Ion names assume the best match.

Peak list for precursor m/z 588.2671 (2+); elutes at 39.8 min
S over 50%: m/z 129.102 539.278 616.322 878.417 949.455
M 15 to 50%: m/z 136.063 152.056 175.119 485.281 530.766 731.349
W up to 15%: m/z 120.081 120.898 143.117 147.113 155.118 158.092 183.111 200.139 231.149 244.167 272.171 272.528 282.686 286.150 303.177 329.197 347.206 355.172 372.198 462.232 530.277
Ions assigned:
539.278 prec-H3PO4++
878.417 y7-H3PO4
949.455 y8-H3PO4
616.322 y5-H3PO4
731.349 y6-H3PO4
485.281 y4-H3PO4
175.119 y1
462.232 b4
303.177 y2
329.197 b3-H2O
200.139 b2
120.081 imm F
372.198 y3-H3PO4
158.092 y1-NH3
183.111 b2-NH3
347.206 b3
286.150 y2-NH3
Top candidate: KAFDMIS[Phospho]QR
Probability correct: 99%
Mods: phosphorylation on S7; Formula: C47H79N14O17PS; Monoisotopic mass: 1174.5206 Da; Precursor error: -0.8 ppm; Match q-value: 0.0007; Protein match: PDZ domain-containing protein GIPC1 (GIPC1, O14908); Precursor neutral mass: 1174.520 Da; Residues whose order the peaks leave open: K1-A2, M5-S7

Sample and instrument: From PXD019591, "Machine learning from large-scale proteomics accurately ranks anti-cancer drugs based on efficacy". Organism of origin: Homo sapiens. Cleavage enzyme: trypsin. Mass spectrometer used: Q Exactive Plus.